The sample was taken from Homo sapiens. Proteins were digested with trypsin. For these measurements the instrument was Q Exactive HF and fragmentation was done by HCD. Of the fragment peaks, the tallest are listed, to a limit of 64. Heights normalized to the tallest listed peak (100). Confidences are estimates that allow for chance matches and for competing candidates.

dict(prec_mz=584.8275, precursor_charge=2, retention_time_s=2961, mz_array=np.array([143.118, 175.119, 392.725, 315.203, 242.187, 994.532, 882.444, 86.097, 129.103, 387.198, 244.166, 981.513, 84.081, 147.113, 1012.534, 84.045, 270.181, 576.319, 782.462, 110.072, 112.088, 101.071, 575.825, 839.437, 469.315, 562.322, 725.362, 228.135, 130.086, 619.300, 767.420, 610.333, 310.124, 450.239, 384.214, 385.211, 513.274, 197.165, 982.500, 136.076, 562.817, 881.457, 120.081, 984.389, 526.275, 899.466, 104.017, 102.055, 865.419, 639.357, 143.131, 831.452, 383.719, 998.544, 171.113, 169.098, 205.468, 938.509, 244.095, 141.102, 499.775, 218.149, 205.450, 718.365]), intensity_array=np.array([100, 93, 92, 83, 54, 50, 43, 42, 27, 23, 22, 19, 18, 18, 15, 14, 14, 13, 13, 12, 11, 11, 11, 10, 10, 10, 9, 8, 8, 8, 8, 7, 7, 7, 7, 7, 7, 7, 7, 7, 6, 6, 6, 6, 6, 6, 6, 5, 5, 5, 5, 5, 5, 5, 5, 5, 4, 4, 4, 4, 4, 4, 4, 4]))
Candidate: (+57.02)-IVDQIRPDR
Estimated probability: 0.80
Runners-up: something unlisted, probability 0.20
Peak annotations:
  84.045 immonium Q-NH3
  86.097 immonium L/I
  101.071 immonium Q
  112.088 immonium R-NH3
  143.118 a1
  171.113 b1
  175.119 y1
  242.187 a2
  244.095 int DQ
  270.181 b2
  383.719 y6-H2O^2
  384.214 y6-NH3^2
  385.211 b3
  387.198 y3
  392.725 y6^2
  450.239 y7^2
  499.775 y8^2
  526.275 y4-NH3
  575.825 precursor-H2O^2
  576.319 precursor-NH3^2
  639.357 y5-NH3
  767.420 y6-NH3
  881.457 y7-H2O
  882.444 y7-NH3
  899.466 y7
  981.513 y8-NH3
  994.532 b8
  998.544 y8